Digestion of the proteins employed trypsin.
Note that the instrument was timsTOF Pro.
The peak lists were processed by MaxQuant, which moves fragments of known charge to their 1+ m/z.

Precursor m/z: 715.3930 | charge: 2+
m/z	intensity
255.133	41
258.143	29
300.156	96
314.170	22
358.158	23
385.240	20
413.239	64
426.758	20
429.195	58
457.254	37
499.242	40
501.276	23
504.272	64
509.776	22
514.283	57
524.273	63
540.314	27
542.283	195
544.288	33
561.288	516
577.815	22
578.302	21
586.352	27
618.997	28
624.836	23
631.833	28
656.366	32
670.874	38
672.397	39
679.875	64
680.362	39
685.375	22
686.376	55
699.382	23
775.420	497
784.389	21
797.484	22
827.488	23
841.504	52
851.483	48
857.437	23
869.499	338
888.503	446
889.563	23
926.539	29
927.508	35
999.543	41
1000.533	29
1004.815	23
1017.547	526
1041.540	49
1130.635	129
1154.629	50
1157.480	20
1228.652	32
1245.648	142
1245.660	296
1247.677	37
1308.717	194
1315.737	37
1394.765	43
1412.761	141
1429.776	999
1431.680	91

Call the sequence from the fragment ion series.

A neutral mass of 1428.771 Da follows from the precursor at m/z 715.3930 with charge 2+.

y series, C-terminal residue first, counted from water plus a proton (19.018):
y 504.272: +485.254 = an unread stretch
y 561.288: +57.016 = G
y 775.420: +214.132 = a gap that fits L/I + T (order open)
y 888.503: +113.083 = L/I
y 1017.547: +129.044 = E
y 1130.635: +113.088 = L/I
y 1245.660: +115.025 = D
Gap between the last y ion and the whole peptide (MH+): 184.12 = a gap that fits A + L/I (order open)

b series, read from the N-terminus, beginning at a proton (1.007):
b 300.156: +299.149 = a gap that fits L/I + W (order open)
b 413.239: +113.083 = L/I
b 542.283: +129.044 = E
b 869.499: +327.216 = an unread stretch
b 1041.540: +172.041 = a gap that fits D + G (order open)
b 1154.629: +113.089 = L/I
MH+ less water exceeds the last b ion by 257.14, corresponding to a gap that fits E + K, or R + T (order open)

The complement of y 504.272 lies 115.03 from b 1041.540: D

Putting the steps together: [184.12]DLEL[214.132]GDL[257.14]. This is not a full sequence. Each L may be isoleucine.

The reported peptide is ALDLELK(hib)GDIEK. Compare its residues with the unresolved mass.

The gap of 184.12 is AL, calculated 184.121.
The gap of 214.132 is K(hib), calculated 214.132.
The gap of 257.14 is EK, calculated 257.138.
Calculated mass 1428.771 Da; observed 1428.771 Da.

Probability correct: 90%
Matched peaks:
1429.78,precursor
1017.55,y8
561.29,y5
775.42,y6
888.50,y7
869.50,b7
1245.66,y10
542.28,b5
1130.64,y9
300.16,b3
504.27,y4
679.88,y11++
413.24,b4
524.27,b5-H2O
841.50,a7
1154.63,b10
1041.54,b9
851.48,b7-H2O
999.54,y8-H2O
670.87,y11-H2O++
258.14,y2-H2O
358.16,DLE internal
577.82,b10++